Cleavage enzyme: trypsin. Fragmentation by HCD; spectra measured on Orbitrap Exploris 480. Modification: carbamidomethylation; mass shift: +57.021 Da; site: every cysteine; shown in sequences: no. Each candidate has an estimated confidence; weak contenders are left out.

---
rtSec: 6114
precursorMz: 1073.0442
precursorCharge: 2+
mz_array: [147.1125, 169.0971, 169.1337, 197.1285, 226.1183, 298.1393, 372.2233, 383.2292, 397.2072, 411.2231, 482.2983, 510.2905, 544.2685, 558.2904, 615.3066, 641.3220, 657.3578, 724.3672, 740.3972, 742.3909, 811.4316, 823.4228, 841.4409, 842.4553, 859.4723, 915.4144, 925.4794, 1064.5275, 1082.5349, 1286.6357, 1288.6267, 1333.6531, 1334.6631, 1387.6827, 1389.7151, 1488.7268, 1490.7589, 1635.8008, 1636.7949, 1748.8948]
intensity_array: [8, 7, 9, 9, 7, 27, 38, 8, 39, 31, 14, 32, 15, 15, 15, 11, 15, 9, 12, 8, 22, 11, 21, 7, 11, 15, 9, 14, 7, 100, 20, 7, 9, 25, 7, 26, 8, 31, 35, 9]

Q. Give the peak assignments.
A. y1 +K at 147.1125; y3 +PQ at 372.2233; y5 +GD at 544.2685; y6 +A at 615.3066; y8 +PV at 811.4316; y9 +N at 925.4794; y12 +PYT at 1286.6357; y13 +T at 1387.6827; y14 +T at 1488.7268; y15 +F at 1635.8008; y16 +I at 1748.8948; b2 +VP at 197.1285; b4 +AE at 397.2072; b5 +I at 510.2905; b6 +F at 657.3578; b12 at 1334.6631; b7-H2O at 740.3972; b8-H2O at 841.4409; a2 at 169.1337; a5 at 482.2983; p-NH3++ at 1064.5275; int PA at 169.0971; int PQ at 226.1183; int PAE at 298.1393; int PAEI at 411.2231; int PAEIF at 558.2904; y15 13C at 1636.7949

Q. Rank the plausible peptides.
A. VPAEIFTTPYTNPVAGDPQK, 99%

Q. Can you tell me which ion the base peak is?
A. m/z 1286.6357, ion y12, the last 12 residues (PYTNPVAGDPQK), charge 1+.

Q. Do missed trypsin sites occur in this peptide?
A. It has none.

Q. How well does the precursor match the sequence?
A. The mass error is -2.4 ppm, as the calculated m/z is 1073.0468.

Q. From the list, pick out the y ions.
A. y1, y3, y5, y6, y8, y9, y12, y13, y14, y15 and y16.